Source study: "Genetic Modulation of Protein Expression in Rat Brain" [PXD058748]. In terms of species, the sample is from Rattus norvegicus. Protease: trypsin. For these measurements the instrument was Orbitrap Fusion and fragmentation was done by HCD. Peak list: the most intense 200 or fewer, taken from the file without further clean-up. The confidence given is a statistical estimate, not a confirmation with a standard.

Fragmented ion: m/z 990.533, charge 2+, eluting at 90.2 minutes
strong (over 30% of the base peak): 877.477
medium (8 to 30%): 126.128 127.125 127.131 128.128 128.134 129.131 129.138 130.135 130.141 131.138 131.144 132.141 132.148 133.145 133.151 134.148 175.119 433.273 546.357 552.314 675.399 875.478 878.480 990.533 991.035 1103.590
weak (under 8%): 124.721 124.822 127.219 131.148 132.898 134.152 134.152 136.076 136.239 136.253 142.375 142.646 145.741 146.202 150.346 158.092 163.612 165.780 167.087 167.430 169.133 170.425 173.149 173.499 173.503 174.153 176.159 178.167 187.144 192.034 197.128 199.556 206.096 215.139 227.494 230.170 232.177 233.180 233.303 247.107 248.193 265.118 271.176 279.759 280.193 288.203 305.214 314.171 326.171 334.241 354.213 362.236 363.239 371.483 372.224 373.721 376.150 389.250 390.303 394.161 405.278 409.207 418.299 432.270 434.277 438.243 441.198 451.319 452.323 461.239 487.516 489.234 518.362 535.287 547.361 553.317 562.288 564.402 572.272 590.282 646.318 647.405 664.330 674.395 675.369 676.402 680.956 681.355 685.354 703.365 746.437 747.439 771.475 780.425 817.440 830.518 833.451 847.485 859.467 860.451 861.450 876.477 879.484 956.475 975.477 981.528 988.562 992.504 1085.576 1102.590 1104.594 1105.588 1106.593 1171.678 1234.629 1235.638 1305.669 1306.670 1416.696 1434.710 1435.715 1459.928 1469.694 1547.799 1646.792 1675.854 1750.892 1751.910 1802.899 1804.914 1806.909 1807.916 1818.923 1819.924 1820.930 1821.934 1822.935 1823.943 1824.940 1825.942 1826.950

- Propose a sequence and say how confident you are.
  #1 (tmtpro)-GAIEAELDPVEYTLR, 0.99

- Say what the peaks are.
  reporter (126.128); reporter (127.125); reporter (127.131); reporter (128.128); reporter (128.134); reporter (129.131); reporter (129.138); reporter (130.135); reporter (130.141); reporter (131.138); reporter (131.144); reporter (131.148); reporter (132.141); reporter (132.148); reporter (133.145); reporter (133.151); reporter (134.148); reporter (134.152); reporter (134.152); Imm-Y (136.076); y1-NH3+ (158.092); internal PV-CO (169.133); y1+ (175.119); internal TL-CO (187.144); internal PV (197.128); internal TL (215.139); internal YT-H2O (247.107); internal YT (265.118); y2-NH3+ (271.176); y2+ (288.203); tag ion (305.214); internal AIE (314.171); internal LDP (326.171); a1+ (334.241); b1+ (362.236); b1+ 13C (363.239); y3-NH3+ (372.224); internal EYT-H2O (376.150); y3+ (389.250); internal EYT (394.161); a2+ (405.278); b2+ (433.273); b2+ 13C (434.277); internal DPVE (441.198); internal PVEY (489.234); a3+ (518.362); y4-NH3+ (535.287); b3+ (546.357); b3+ 13C (547.361); y4+ (552.314); y4+ 13C (553.317); internal PVEYT (590.282); a4+ (647.405); y5-NH3+ (664.330); b4+ (675.399); b4+ 13C (676.402); y5+ (681.355); internal PVEYTL (703.365); b5+ (746.437); b5+ 13C (747.439); y6+ (780.425); a6+ (847.485); y7-H2O+ (859.467); y7-NH3+ (860.451); y7-NH3+ 13C (861.450); b6+ (875.478); b6+ 13C (876.477); y7+ (877.477); y7+ 13C (878.480); y7+ 13C2 (879.484); y8-NH3+ (975.477); parent-H2O++ (981.528); b7+ (988.562); parent++ (990.533); parent++ 13C (991.035); y8+ (992.504); b8-H2O+ (1085.576); b8+ (1103.590); b8+ 13C (1104.594); b8+ 13C2 (1105.588); b8+ 13C3 (1106.593); y10+ (1234.629); y10+ 13C (1235.638); y11+ (1305.669); y11+ 13C (1306.670); y12-H2O+ (1416.696); y12+ (1434.710); y12+ 13C (1435.715); y13+ (1547.799)

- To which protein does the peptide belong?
  Ribonuclease P protein subunit p20 (Pop7, D3ZQJ2), residues 9 to 23.

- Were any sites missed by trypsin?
  No missed sites.